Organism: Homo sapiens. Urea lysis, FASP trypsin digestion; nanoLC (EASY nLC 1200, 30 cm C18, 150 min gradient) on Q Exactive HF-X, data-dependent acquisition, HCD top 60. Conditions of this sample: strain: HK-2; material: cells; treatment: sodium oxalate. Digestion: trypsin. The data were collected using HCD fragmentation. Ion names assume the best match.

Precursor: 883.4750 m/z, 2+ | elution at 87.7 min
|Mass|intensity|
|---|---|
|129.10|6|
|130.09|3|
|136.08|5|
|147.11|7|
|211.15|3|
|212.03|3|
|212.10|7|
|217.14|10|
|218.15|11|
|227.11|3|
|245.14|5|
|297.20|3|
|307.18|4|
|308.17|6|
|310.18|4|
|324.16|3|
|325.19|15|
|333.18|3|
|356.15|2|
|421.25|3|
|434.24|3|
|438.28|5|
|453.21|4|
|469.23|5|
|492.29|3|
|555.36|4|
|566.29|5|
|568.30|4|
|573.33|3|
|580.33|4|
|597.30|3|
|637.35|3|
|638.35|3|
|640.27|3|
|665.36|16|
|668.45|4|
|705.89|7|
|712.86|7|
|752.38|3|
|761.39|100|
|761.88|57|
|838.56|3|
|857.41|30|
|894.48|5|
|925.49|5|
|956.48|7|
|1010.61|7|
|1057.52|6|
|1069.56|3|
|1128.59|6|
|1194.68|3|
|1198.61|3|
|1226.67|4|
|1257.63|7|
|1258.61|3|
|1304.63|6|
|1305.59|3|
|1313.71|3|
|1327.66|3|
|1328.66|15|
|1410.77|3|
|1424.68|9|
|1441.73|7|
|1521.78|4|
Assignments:
b(3) 325.19
y(12) 1328.66
y(13) 1441.73
y(1) 147.11
b(2) 212.10
y(11) 1257.63
y(13)-NH3 2+ 712.86
y(10) 1128.59
y(1)-H2O 129.10
b(3)-NH3 308.17
y(9) 1057.52
y(8) 894.48
imm(Y) 136.08
b(4) 438.28
y(5) 580.33
y(2) 310.18
b(3)-H2O 307.18
b(4)-NH3 421.25
b(5)-NH3 492.29
y(1)-NH3 130.09
b(6) 638.35
a(3) 297.20
Putative peptide: NPLLAEAYSNLGNVYK (0.99)
Modifications: none
Calculated mass: 1764.9046 Da
Intensity explained: 26%
Bond coverage: 10 of 15
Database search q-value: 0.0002
Protein match: UDP-N-acetylglucosamine--peptide N-acetylglucosaminyltransferase 110 kDa subunit (OGT, O15294)
Residues: 85-100
Measured neutral mass: 1764.935 Da
Termini: one end was not made by the enzyme